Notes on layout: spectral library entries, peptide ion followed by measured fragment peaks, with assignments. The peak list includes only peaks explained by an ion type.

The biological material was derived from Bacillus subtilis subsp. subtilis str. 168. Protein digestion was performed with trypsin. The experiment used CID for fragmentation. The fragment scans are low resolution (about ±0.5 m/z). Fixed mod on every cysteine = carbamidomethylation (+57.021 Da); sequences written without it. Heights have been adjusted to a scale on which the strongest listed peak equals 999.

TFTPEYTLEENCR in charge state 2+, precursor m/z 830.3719
249.15 19 b2
332.13 24 b3-H2O
350.16 47 b3
449.28 61 y3
576.29 26 b5
578.30 80 y4
579.42 24 y4 13C
656.04 999 y10^2
689.41 26 y5-H2O
697.59 321 y11-H2O^2
706.58 755 y11^2
721.35 45 b6-H2O
739.38 59 b6
820.56 83 y6
821.61 452 precursor-H2O^2
921.59 181 y7
922.64 63 y7 13C
953.58 39 b8
1082.53 35 b9
1084.57 115 y8
1085.63 54 y8 13C
1193.70 24 b10-H2O
1213.64 38 y9
1310.71 425 y10
1311.69 209 y10 13C
1411.77 72 y11
1412.81 41 y11 13C
Conf.: 0.99